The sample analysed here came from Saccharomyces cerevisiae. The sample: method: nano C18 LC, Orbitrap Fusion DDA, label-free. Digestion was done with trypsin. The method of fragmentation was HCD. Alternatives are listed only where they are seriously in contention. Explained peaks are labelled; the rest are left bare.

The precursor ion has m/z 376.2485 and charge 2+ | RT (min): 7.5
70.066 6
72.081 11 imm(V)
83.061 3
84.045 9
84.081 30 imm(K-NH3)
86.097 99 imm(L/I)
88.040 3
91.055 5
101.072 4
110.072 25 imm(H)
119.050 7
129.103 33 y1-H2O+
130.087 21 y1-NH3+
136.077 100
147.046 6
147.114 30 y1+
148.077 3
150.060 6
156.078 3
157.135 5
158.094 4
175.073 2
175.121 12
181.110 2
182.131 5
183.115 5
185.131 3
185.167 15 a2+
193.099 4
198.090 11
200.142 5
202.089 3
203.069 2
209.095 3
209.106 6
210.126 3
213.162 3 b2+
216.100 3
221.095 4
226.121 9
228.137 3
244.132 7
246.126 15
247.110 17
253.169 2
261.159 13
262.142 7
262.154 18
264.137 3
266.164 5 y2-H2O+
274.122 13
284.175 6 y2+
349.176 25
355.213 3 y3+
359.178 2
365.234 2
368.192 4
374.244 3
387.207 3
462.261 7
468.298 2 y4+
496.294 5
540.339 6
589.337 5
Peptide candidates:
1) IVAIAHK (moderate, 70%)